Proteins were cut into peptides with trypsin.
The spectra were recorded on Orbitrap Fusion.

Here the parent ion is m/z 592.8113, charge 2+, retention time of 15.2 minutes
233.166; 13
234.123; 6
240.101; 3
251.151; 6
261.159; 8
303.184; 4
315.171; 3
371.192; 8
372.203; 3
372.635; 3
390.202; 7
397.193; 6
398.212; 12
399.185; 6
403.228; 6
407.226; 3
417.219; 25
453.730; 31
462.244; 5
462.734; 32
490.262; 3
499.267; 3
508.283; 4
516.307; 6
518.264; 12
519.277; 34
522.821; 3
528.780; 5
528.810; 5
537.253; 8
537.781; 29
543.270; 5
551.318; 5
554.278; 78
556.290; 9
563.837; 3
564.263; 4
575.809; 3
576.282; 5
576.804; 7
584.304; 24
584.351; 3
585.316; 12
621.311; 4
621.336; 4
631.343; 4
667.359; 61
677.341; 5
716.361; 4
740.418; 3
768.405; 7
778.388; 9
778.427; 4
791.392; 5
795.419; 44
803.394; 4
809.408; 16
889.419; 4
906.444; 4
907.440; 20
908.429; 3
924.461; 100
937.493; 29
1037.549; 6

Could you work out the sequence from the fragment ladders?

In neutral form, the 2+ precursor at m/z 592.8113 has a mass of 1183.608 Da.

The y series goes from the C-terminus, and its starting value is water plus a proton (19.018):
y ion 417.219: +398.201 = an unresolved gap
y ion 554.278: +137.059 = H
y ion 667.359: +113.081 = L/I
y ion 795.419: +128.060 = Q
y ion 924.461: +129.042 = E
y ion 1037.549: +113.088 = L/I
Mass difference, last y ion to MH+: 147.07 = F

b-ion series, N-terminus onward, starting at 1.007 (a proton):
b2 261.159: +260.152 = a gap consistent with F + L/I
b3 390.202: +129.043 = E
b4 518.264: +128.062 = Q
b5 631.343: +113.079 = L/I
b6 768.405: +137.062 = H
MH+ minus water minus the last b ion: 398.20 = an unresolved gap

The steps fix FLEQLH[gap 398.201], where a mass stands for residues that they leave open. Read L as L or I.

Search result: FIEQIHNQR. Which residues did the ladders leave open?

398.201: NQR, 398.203 by calculation
Calculated mass 1183.610 Da; observed 1183.608 Da.

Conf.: 99%
Annotation:
m/z 417.219: y3+
m/z 554.278: y4+
m/z 667.359: y5+
m/z 795.419: y6+
m/z 398.212: y6++
m/z 924.461: y7+
m/z 462.734: y7++
m/z 1037.549: y8+
m/z 519.277: y8++
m/z 261.159: b2+
m/z 390.202: b3+
m/z 518.264: b4+
m/z 631.343: b5+
m/z 768.405: b6+
m/z 537.253: y4-NH3+
m/z 778.388: y6-NH3+
m/z 906.444: y7-H2O+
m/z 907.440: y7-NH3+
m/z 453.730: y7-H2O++
m/z 233.166: a2+
m/z 490.262: a4+
m/z 251.151: int. IH
m/z 371.192: int. IEQ